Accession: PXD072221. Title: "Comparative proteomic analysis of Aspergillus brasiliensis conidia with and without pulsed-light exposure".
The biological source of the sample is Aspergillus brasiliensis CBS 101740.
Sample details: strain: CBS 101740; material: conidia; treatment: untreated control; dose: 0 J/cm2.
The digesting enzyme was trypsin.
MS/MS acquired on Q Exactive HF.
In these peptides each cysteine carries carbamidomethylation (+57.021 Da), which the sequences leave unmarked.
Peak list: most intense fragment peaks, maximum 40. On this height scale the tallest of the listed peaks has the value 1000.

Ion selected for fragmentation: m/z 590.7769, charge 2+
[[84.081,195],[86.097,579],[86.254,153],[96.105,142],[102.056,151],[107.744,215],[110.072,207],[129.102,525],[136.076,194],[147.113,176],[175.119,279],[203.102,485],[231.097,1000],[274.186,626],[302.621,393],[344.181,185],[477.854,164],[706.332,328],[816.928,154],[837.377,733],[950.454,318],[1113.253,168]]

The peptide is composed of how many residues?
It has 10 residues.

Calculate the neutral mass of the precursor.
Mass (neutral) 1179.539 Da, computed as (m/z − 1.00728) × 2.

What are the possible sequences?
TEIMETSDVR
Match probability: 0.99
Alternatives: none in contention

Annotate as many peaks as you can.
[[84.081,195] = ?,[86.097,579] = L/I immonium,[86.254,153] = ?,[96.105,142] = ?,[102.056,151] = E immonium,[107.744,215] = ?,[110.072,207] = ?,[129.102,525] = ?,[136.076,194] = ?,[147.113,176] = ?,[175.119,279] = y_1,[203.102,485] = a_2,[231.097,1000] = b_2,[274.186,626] = y_2,[302.621,393] = ?,[344.181,185] = b_3,[477.854,164] = ?,[706.332,328] = y_6,[816.928,154] = ?,[837.377,733] = y_7,[950.454,318] = y_8,[1113.253,168] = ?]

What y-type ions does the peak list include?
y1, y2, y6, y7 and y8.